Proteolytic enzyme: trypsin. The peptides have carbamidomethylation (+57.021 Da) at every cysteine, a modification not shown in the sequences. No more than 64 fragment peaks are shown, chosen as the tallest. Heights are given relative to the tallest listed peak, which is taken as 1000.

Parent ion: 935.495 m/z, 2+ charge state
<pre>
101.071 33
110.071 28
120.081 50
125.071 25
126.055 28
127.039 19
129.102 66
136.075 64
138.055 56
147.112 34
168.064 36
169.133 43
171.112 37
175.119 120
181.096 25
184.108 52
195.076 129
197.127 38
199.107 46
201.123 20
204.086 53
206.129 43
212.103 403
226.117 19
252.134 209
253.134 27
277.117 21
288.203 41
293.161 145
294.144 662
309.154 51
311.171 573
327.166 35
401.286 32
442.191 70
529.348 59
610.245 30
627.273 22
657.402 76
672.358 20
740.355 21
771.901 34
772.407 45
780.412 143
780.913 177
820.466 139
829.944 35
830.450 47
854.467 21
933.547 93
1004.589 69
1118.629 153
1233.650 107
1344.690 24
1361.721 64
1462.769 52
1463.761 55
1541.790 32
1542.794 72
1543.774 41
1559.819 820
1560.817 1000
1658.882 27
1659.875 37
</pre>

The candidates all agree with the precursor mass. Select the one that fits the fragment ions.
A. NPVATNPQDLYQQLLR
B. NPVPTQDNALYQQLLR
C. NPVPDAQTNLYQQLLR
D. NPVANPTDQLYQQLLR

It is B, NPVPTQDNALYQQLLR. Series b and y, matched ions: 13 for A, 18 for B, 14 for C and 13 for D.

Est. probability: 99%
Marked peaks: 101.071 -> imm Q, 136.075 -> imm Y, 169.133 -> int PV-CO, 171.112 -> int PT-CO, 175.119 -> y1+, 181.096 -> int PT-H2O, 184.108 -> a2+, 195.076 -> b2-NH3+, 197.127 -> int PV, 199.107 -> int PT, 212.103 -> b2+, 288.203 -> y2+, 293.161 -> b3-H2O+, 294.144 -> b3-NH3+, 309.154 -> int PTQ-H2O, 311.171 -> b3+, 327.166 -> int PTQ, 401.286 -> y3+, 442.191 -> int PTQD, 529.348 -> y4+, 627.273 -> int PTQDNA, 657.402 -> y5+, 672.358 -> y11-H2O++, 771.901 -> y13-NH3++, 772.407 -> y13-NH3++ isotope, 780.412 -> y13++, 780.913 -> y13++ isotope, 820.466 -> y6+, 829.944 -> y14++, 830.450 -> y14++ isotope, 933.547 -> y7+, 1004.589 -> y8+, 1118.629 -> y9+, 1233.650 -> y10+, 1344.690 -> y11-NH3+, 1361.721 -> y11+, 1462.769 -> y12+, 1463.761 -> y12+ isotope, 1541.790 -> y13-H2O+, 1542.794 -> y13-NH3+, 1559.819 -> y13+, 1560.817 -> y13+ isotope, 1658.882 -> y14+, 1659.875 -> y14+ isotope